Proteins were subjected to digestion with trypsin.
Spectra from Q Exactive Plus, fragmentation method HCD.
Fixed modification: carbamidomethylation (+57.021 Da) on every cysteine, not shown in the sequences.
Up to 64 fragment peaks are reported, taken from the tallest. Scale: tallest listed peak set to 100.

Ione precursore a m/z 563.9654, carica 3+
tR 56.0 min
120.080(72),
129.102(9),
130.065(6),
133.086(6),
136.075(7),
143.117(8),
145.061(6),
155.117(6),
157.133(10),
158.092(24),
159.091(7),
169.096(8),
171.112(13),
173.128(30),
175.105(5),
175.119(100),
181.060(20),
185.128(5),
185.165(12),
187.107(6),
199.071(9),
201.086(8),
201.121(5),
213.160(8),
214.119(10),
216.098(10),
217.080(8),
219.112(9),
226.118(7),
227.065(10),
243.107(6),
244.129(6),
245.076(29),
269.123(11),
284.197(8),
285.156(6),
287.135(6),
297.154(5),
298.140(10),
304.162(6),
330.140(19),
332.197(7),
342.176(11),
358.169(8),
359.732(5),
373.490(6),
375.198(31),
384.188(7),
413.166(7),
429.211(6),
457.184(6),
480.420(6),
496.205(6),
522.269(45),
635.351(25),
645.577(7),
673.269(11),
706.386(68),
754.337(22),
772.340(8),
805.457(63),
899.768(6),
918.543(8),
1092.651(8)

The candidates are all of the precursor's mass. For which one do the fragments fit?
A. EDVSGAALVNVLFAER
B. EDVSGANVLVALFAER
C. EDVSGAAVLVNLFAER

Best fit: B

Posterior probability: 0.99
Matched peaks: 120.08: immonium F | 143.12: internal VA-CO | 145.06: internal SG | 157.13: internal AL-CO | 158.09: y1-NH3 | 169.10: internal VS-H2O | 171.11: internal VA | 175.12: y1 | 185.13: internal AL | 185.17: internal VL-CO | 187.11: internal VS | 201.09: internal AE | 213.16: internal VL | 214.12: internal NV | 216.10: internal SGA | 217.08: a2 | 219.11: internal FA | 226.12: internal VSG-H2O | 227.07: b2-H2O | 243.11: internal GAN | 244.13: internal VSG | 245.08: b2 | 284.20: internal LVA | 285.16: internal ANV | 287.14: y2-NH3 | 304.16: y2 | 330.14: internal SGAN | 332.20: internal ALF | 342.18: internal GANV | 358.17: y3-NH3 | 375.20: y3 | 413.17: b4-H2O | 522.27: y4 | 635.35: y5 | 706.39: y6 | 754.34: b8-H2O | 772.34: b8 | 805.46: y7 | 918.54: y8